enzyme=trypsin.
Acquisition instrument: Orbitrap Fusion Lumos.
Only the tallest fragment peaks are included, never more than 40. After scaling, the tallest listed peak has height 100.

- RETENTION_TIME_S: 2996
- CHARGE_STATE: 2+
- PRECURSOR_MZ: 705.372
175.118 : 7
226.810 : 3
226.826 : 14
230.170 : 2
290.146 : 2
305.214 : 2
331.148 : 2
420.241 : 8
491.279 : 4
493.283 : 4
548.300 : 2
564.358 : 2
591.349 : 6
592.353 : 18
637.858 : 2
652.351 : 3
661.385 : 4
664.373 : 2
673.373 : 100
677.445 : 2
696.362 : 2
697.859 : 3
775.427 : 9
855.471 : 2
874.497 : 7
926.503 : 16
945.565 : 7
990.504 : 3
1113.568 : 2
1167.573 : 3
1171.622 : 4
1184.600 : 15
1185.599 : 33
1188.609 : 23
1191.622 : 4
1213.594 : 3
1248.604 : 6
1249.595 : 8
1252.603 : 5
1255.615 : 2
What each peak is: [(673.37, "precursor-CH4SO++"), (926.50, "y9-CH4SO"), (775.43, "b5"), (420.24, "b1"), (874.50, "b6"), (175.12, "y1"), (491.28, "b2"), (1171.62, "b9-CH4SO"), (661.39, "b4"), (990.50, "y9"), (548.30, "b3"), (305.21, "intact tag"), (855.47, "y8-CH4SO"), (696.36, "precursor-H2O++"), (290.15, "y2")]
Suggested sequence: [+304.2071]-DAGLNVVM[+15.9949]DR
Confidence: 90%
Alternatives: none found
Mods: a TMTpro tag on the N-terminus and oxidation on M8 | Molecular formula: C52[13C]7H101N15[15N]2O20S | Theoretical neutral mass: 1408.7305 Da | Cleavages seen: 8 of 9 | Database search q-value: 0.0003